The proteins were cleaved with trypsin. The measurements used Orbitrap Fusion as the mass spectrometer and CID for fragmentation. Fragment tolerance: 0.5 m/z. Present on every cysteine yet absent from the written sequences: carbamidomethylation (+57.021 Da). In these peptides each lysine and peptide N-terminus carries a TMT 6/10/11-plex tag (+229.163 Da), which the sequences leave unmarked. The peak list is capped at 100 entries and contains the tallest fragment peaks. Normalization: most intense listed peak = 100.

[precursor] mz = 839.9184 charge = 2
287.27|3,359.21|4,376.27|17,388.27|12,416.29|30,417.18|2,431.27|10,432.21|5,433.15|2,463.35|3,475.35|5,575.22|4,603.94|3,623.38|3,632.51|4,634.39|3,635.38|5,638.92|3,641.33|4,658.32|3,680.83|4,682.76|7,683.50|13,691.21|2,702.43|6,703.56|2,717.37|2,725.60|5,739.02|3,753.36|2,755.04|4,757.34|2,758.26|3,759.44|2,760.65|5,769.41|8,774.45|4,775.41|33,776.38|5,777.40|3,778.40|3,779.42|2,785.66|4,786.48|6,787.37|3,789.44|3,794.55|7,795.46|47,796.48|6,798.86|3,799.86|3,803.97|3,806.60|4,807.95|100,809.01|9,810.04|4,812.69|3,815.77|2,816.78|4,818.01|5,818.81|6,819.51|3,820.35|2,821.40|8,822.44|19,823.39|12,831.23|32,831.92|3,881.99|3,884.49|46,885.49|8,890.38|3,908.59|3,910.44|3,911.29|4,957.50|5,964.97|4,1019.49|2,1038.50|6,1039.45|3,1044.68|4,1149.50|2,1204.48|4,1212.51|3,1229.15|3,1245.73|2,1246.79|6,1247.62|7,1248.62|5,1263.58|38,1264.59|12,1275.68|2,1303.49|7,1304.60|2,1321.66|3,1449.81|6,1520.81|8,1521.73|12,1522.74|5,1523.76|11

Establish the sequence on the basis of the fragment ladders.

Precursor: m/z 839.9184; charge: 2+; neutral mass: 1677.822 Da.

y series, C-terminal residue first, counted from water plus a proton (19.018):
y1 376.27: +357.25 = K(+229.16)
y2 475.35: +99.08 = V
y3 635.38: +160.03 = C(+57.02)
y4 795.46: +160.08 = C(+57.02)
y5 910.44: +114.98 = D
y6 1038.50: +128.06 = Q
y8 1263.58: +225.08 = a gap (could be P + Q, in either order)
From the last y ion to the whole peptide (MH+): 415.25 = a gap (could be W, or A + D, or E + G, or S + V, after taking off the terminal +229.16, in either order)

The b ions, taken from the N-terminus, build up from a proton (1.007):
b1 287.27: +286.26 = G with the terminal +229.16
b2 416.29: +129.02 = E
b4 641.33: +225.04 = a gap (could be P + Q, in either order)
b5 769.41: +128.08 = Q
b6 884.49: +115.08 = D
b8 1204.48: +319.99 = maybe C(+57.02) + C(+57.02)
b9 1303.49: +99.01 = V
Remainder from the last b ion to MH+ minus water: 357.33 = K(+229.16)

That gives GE(225.04 Da)QDCCVK; these steps do not settle the rest.

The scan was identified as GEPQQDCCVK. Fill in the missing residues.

225.04 = PQ (calculated 225.111)
Whole peptide: calculated 1677.822 Da, measured 1677.822.

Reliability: 0.99
Interpreted peaks: 287.27 (b1) | 359.21 (y1-NH3) | 376.27 (y1) | 388.27 (a2) | 416.29 (b2) | 417.18 (b2+i) | 475.35 (y2) | 623.38 (b4-H2O) | 635.38 (y3) | 641.33 (b4) | 769.41 (b5) | 778.40 (y4-NH3) | 779.42 (y4-NH3+i) | 795.46 (y4) | 796.48 (y4+i) | 831.23 (prec-H2O²⁺) | 884.49 (b6) | 885.49 (b6+i) | 910.44 (y5) | 1038.50 (y6) | 1039.45 (y6+i) | 1149.50 (y7-NH3) | 1204.48 (b8) | 1263.58 (y8) | 1264.59 (y8+i) | 1303.49 (b9) | 1304.60 (b9+i)